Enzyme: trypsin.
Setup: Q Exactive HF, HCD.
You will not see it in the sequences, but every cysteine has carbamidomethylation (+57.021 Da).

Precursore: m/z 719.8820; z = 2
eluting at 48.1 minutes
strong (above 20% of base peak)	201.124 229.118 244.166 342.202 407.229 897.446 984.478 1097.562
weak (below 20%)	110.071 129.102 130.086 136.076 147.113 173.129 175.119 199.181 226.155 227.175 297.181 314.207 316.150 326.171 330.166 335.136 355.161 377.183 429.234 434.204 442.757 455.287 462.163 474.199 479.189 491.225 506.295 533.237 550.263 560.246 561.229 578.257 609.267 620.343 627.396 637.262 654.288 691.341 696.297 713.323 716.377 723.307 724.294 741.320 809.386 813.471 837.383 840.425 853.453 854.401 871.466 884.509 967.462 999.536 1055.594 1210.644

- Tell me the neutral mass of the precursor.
  Using (m/z − 1.00728) × 2, the mass is 1437.749 Da.

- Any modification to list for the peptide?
  The answer is no.

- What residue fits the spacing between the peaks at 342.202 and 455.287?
  The gap equals 113.085 and corresponds to leucine or isoleucine (L/I), which has a residue mass of 113.084.

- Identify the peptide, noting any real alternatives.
  DLIISGGYNVYPK
Confidence in the match: confident
Runners-up: none in contention

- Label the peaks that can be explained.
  [(147.113, "y1"), (244.166, "y2"), (407.229, "y3"), (506.295, "y4"), (620.343, "y5"), (840.425, "y7"), (897.446, "y8"), (984.478, "y9"), (1097.562, "y10"), (1210.644, "y11"), (229.118, "b2"), (342.202, "b3"), (455.287, "b4"), (129.102, "y1-H2O"), (130.086, "y1-NH3"), (226.155, "y2-H2O"), (201.124, "a2"), (314.207, "a3"), (199.181, "int. LI-CO"), (227.175, "int. LI"), (335.136, "int. GYN"), (377.183, "int. YNV"), (434.204, "int. GYNV"), (136.076, "imm(Y)")]

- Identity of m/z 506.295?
  The signal at m/z 506.295 corresponds to y4, namely the last 4 residues (VYPK), charge 1+.

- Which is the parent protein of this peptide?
  Acyl-CoA synthetase (H16_A2978, Q0K7G7), residues 460 to 472 (shared; other genes: 1).

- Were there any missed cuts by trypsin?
  Count: 0.